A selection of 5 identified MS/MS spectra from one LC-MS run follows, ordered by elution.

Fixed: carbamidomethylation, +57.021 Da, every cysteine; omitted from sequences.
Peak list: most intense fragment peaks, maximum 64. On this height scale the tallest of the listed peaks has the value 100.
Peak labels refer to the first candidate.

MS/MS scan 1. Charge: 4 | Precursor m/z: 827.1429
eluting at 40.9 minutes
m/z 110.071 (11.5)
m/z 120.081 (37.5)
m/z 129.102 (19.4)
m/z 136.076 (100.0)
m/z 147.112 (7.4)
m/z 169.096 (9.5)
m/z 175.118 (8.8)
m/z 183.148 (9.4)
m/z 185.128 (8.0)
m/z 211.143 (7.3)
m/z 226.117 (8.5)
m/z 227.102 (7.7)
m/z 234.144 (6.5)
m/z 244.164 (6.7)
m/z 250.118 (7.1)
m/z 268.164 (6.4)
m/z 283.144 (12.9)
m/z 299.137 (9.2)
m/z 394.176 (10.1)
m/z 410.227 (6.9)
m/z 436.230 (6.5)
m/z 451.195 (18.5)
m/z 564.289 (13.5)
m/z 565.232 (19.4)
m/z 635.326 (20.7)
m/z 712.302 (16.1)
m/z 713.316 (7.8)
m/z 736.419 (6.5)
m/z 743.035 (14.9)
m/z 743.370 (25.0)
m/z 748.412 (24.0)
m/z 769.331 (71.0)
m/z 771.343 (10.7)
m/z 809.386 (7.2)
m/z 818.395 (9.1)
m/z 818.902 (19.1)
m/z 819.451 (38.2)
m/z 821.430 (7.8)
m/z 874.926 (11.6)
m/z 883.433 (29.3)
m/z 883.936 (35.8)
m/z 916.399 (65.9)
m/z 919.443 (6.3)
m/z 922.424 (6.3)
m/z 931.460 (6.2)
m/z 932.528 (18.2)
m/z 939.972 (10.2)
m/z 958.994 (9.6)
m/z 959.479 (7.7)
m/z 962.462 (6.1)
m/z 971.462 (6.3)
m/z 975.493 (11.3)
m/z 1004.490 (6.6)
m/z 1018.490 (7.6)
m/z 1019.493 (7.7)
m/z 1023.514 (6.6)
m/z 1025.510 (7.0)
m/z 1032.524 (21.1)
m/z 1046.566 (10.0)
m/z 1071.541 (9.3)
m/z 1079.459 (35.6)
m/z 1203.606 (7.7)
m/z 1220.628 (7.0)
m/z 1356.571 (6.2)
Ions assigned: [(147.112, "y1"), (234.144, "y2"), (394.176, "y3"), (451.195, "y4"), (565.232, "y5"), (712.302, "y6"), (769.331, "y7"), (916.399, "y8"), (1079.459, "y9"), (1356.571, "y11"), (809.386, "y28⁴⁺"), (436.230, "b4"), (564.289, "b5"), (635.326, "b6"), (748.412, "b7"), (819.451, "b8"), (410.227, "b8²⁺"), (932.528, "b9"), (1046.566, "b10"), (1220.628, "b12"), (818.902, "b15²⁺"), (883.433, "b16²⁺"), (939.972, "b17²⁺"), (975.493, "b18²⁺"), (1032.524, "b19²⁺"), (743.035, "b20³⁺"), (971.462, "b26³⁺"), (129.102, "y1-H2O"), (1203.606, "b12-NH3"), (874.926, "b16-NH3²⁺"), (931.460, "b17-NH3²⁺"), (1023.514, "b19-H2O²⁺"), (185.128, "internal AL"), (110.071, "imm(H)"), (120.081, "imm(F)"), (136.076, "imm(Y)"), (743.370, "b20³⁺ isotope"), (883.936, "b16²⁺ isotope")]
Peptide matches:
* AVQHQALALNSSKCQELANYYFGFNGCSK	secure
Theoretical neutral mass: 3304.5394 Da
Mass error: +0.9 ppm

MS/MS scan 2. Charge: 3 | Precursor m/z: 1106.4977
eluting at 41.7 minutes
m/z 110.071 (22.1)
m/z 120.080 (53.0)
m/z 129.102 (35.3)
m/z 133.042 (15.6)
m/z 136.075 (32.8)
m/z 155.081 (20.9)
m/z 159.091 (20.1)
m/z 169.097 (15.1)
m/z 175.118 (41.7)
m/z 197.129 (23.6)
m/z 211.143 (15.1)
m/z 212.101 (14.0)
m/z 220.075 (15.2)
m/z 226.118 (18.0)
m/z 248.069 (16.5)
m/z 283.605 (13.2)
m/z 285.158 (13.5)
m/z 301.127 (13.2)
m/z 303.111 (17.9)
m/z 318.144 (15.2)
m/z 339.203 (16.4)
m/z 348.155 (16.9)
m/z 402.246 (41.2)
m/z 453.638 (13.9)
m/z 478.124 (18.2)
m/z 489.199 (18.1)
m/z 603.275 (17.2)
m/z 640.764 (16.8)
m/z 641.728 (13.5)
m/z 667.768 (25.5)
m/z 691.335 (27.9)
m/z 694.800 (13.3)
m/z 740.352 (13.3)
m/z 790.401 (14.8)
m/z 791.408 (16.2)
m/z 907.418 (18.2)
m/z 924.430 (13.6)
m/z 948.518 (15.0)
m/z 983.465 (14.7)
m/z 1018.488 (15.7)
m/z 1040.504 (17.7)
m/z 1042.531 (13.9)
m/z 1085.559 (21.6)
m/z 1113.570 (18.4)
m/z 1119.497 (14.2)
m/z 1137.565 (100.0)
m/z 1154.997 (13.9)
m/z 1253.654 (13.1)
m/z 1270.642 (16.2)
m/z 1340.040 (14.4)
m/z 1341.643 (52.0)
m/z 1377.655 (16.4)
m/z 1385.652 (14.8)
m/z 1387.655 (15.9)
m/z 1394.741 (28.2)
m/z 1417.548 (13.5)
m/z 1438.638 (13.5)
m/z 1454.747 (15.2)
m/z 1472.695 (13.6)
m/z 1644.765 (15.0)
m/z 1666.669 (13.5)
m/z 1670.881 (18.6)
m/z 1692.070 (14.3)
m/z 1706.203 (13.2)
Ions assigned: [(175.118, "y1"), (402.246, "y3"), (691.335, "y6"), (790.401, "y7"), (1040.504, "y9"), (1137.565, "y10"), (1341.643, "y12"), (1454.747, "y13"), (907.418, "y16²⁺"), (248.069, "b2"), (478.124, "b4"), (667.768, "b11²⁺"), (983.465, "y18-H2O²⁺"), (133.042, "a1"), (220.075, "a2"), (285.158, "internal ANV"), (301.127, "internal HY"), (303.111, "internal ACA"), (348.155, "internal PSY"), (110.071, "imm(H)"), (120.080, "imm(F)"), (136.075, "imm(Y)"), (159.091, "imm(W)")]
Peptide matches:
* CSDDWKGHYANVACAQLGFPSYVSSDNLR	probable
Theoretical neutral mass: 3316.4666 Da
Mass error: +1.4 ppm

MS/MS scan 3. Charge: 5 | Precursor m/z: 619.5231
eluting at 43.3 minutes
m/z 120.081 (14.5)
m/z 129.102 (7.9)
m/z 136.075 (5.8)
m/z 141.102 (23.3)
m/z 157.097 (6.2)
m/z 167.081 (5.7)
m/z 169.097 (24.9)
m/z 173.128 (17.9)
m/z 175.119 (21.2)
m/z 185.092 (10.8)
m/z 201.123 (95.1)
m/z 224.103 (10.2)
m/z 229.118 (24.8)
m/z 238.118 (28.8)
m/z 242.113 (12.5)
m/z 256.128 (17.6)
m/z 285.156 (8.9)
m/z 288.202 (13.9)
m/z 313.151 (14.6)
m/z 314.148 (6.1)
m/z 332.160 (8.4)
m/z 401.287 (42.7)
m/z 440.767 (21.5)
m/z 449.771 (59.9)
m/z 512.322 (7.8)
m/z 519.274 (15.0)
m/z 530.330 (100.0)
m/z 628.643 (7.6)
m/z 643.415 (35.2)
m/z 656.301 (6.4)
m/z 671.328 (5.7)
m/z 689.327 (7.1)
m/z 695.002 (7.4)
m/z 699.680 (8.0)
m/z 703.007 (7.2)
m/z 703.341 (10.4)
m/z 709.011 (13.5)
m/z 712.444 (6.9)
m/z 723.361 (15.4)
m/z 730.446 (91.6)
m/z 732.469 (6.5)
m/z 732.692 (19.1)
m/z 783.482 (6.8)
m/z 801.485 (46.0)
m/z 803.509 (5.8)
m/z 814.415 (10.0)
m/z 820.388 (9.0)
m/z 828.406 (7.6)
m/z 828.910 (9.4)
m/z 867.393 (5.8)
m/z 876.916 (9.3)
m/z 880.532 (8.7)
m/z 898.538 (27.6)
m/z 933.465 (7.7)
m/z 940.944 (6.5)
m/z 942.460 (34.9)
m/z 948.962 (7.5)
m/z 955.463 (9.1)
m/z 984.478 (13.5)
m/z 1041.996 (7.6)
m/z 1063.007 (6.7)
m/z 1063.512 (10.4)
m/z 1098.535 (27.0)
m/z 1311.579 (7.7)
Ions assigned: [(175.119, "y1"), (288.202, "y2"), (401.287, "y3"), (530.330, "y4"), (643.415, "y5"), (730.446, "y6"), (801.485, "y7"), (898.538, "y8"), (449.771, "y8²⁺"), (229.118, "b2"), (1311.579, "b12"), (656.301, "b12²⁺"), (942.460, "b17²⁺"), (628.643, "b17³⁺"), (1063.007, "b20²⁺"), (709.011, "b20³⁺"), (1098.535, "b21²⁺"), (732.692, "b21³⁺"), (512.322, "y4-H2O"), (880.532, "y8-H2O"), (440.767, "y8-H2O²⁺"), (820.388, "b8-H2O"), (876.916, "b16-H2O²⁺"), (201.123, "a2"), (141.102, "internal AP-CO"), (157.097, "internal PS-CO"), (167.081, "internal PS-H2O"), (169.097, "internal AP"), (185.092, "internal PS"), (224.103, "internal PSG-H2O"), (238.118, "internal PAS-H2O"), (242.113, "internal PSG"), (256.128, "internal PAS"), (313.151, "internal PSGA"), (314.148, "internal PSF-H2O"), (332.160, "internal PSF"), (120.081, "imm(F)"), (1063.512, "b20²⁺ isotope")]
Peptide matches:
* DLSGAEKHQESEKPSFLPSGAPASLEILR	probable
Theoretical neutral mass: 3092.5778 Da
Mass error: +0.4 ppm

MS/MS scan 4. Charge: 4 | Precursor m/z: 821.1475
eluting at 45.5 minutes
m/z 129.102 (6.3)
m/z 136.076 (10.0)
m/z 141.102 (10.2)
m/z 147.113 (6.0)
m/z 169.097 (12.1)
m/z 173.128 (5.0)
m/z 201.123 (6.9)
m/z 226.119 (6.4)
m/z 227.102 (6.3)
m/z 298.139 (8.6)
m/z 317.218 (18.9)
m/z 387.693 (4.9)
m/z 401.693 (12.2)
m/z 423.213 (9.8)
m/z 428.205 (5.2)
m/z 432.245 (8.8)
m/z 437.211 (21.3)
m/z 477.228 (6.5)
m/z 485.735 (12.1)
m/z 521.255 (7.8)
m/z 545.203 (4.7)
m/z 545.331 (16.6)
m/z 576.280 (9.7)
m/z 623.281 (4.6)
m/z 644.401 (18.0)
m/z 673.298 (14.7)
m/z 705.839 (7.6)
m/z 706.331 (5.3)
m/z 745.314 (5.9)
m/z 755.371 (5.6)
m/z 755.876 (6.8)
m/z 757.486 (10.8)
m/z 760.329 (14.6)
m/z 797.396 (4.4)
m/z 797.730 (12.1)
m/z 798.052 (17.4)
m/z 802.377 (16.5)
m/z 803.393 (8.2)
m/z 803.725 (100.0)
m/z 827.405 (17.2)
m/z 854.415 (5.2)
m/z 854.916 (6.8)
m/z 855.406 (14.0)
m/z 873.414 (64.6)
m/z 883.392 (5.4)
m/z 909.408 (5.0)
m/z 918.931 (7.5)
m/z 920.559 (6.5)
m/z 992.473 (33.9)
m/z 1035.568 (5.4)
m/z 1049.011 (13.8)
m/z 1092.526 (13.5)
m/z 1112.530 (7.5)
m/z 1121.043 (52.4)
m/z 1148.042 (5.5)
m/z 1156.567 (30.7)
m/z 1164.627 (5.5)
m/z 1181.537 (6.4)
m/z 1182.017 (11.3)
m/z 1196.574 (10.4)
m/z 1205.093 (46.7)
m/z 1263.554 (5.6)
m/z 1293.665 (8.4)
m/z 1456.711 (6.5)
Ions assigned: [(147.113, "y1"), (317.218, "y3"), (432.245, "y4"), (545.331, "y5"), (644.401, "y6"), (757.486, "y7"), (920.559, "y8"), (1035.568, "y9"), (1164.627, "y10"), (1293.665, "y11"), (1456.711, "y12"), (797.396, "y13²⁺"), (854.415, "y14²⁺"), (918.931, "y15²⁺"), (992.473, "y16²⁺"), (1049.011, "y17²⁺"), (1092.526, "y18²⁺"), (1121.043, "y19²⁺"), (1156.567, "y20²⁺"), (1205.093, "y21²⁺"), (803.725, "y21³⁺"), (827.405, "y22³⁺"), (201.123, "b2"), (576.280, "b5"), (802.377, "b7"), (401.693, "b7²⁺"), (873.414, "b8"), (437.211, "b8²⁺"), (485.735, "b9²⁺"), (521.255, "b10²⁺"), (129.102, "y1-H2O"), (1112.530, "y19-NH3²⁺"), (1148.042, "y20-NH3²⁺"), (1196.574, "y21-NH3²⁺"), (855.406, "b8-H2O"), (428.205, "b8-H2O²⁺"), (477.228, "b9-NH3²⁺"), (173.128, "a2"), (141.102, "internal AP-CO"), (169.097, "internal AP"), (226.119, "internal PAG"), (227.102, "internal PE"), (298.139, "internal PEA"), (136.076, "imm(Y)"), (854.916, "y14²⁺ isotope")]
Peptide matches:
* LSKCSPEAPAGSLFENHYEEDYLVIDGIK	secure
Theoretical neutral mass: 3280.5598 Da
Mass error: +0.3 ppm

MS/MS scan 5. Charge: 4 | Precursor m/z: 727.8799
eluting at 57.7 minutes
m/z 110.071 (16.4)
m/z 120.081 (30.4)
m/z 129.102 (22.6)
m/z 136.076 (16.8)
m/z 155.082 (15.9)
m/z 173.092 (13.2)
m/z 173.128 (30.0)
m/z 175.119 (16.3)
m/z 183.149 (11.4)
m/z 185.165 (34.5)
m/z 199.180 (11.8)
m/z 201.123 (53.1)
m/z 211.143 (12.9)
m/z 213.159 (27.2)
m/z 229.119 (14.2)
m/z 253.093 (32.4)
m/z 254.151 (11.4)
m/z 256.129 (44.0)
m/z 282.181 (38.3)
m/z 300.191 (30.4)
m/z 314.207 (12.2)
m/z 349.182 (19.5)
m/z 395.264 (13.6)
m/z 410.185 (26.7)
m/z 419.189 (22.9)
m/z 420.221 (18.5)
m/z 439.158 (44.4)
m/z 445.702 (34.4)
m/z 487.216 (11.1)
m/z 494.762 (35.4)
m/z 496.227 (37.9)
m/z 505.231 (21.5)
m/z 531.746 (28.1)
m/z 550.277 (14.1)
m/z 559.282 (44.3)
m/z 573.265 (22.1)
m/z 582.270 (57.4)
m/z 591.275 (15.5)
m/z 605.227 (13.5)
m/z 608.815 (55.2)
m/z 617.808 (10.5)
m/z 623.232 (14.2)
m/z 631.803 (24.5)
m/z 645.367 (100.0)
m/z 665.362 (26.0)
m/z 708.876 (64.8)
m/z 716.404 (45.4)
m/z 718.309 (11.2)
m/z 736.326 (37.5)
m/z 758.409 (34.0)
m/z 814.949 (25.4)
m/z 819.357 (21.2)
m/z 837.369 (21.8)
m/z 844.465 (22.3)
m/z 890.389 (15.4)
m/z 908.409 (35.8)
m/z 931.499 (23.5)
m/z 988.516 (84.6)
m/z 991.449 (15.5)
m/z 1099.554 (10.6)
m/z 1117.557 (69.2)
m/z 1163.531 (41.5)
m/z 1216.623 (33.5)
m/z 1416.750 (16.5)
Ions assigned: [(175.119, "y1"), (349.182, "y3"), (420.221, "y4"), (645.367, "y6"), (716.404, "y7"), (844.465, "y8"), (931.499, "y9"), (988.516, "y10"), (494.762, "y10²⁺"), (1117.557, "y11"), (559.282, "y11²⁺"), (1216.623, "y12"), (608.815, "y12²⁺"), (665.362, "y13²⁺"), (1416.750, "y14"), (708.876, "y14²⁺"), (758.409, "y15²⁺"), (814.949, "y16²⁺"), (253.093, "b2"), (439.158, "b4"), (623.232, "b6"), (736.326, "b7"), (837.369, "b8"), (419.189, "b8²⁺"), (908.409, "b9"), (505.231, "b10²⁺"), (591.275, "b12²⁺"), (1099.554, "y11-H2O"), (550.277, "y11-H2O²⁺"), (605.227, "b6-H2O"), (718.309, "b7-H2O"), (819.357, "b8-H2O"), (410.185, "b8-H2O²⁺"), (890.389, "b9-H2O"), (445.702, "b9-H2O²⁺"), (991.449, "b10-H2O"), (496.227, "b10-H2O²⁺"), (531.746, "b11-H2O²⁺"), (1163.531, "b12-H2O"), (582.270, "b12-H2O²⁺"), (631.803, "b13-H2O²⁺"), (155.082, "internal TA-H2O"), (173.092, "internal TA"), (173.128, "internal SL-CO"), (185.165, "internal VL-CO"), (201.123, "internal SL"), (213.159, "internal VL"), (229.119, "internal VE"), (282.181, "internal LVS-H2O"), (300.191, "internal LVS"), (314.207, "internal TVL"), (110.071, "imm(H)")]
Peptide matches:
* DHGEPSLTATATVLVSLVEGSQAPKASSR	secure
Theoretical neutral mass: 2907.4938 Da
Mass error: -1.1 ppm

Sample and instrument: Conditions of this sample: run type: standard. The fragmentation method was HCD. The sample consists of synthetic peptides.